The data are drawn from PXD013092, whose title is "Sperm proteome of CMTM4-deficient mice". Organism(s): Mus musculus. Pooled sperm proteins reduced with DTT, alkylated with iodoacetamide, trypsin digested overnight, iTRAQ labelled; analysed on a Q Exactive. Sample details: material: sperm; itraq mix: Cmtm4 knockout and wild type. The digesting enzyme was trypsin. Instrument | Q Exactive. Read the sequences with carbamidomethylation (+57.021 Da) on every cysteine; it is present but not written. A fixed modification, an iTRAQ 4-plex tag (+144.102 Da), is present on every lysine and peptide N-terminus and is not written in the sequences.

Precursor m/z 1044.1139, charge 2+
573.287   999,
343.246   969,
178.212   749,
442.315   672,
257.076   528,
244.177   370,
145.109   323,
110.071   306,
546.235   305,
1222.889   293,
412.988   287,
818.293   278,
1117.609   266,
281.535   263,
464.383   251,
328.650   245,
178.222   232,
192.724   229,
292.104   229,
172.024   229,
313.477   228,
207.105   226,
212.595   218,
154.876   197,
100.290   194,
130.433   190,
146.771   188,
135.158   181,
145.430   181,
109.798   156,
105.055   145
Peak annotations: [(110.071, "Imm-H"), (145.109, "tag ion"), (244.177, "b1"), (343.246, "b2"), (442.315, "b3"), (573.287, "y4")]
Candidate: VVVHPLVLLSVVDHFNR (confidence 0.90)
PTMs: only the fixed ones; Calculated mass: 2086.2173 Da; Precursor mass error: -1.9 ppm; Explained intensity: 36%; Backbone bonds with an ion: 4 of 16; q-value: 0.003; Protein match: 26S proteasome non-ATPase regulatory subunit 7 (Psmd7, P26516); Residues: 9-25; Protein's organism: Mus musculus; Precursor neutral mass: 2086.213 Da; Order taken from the database: H4-D13, H14-R17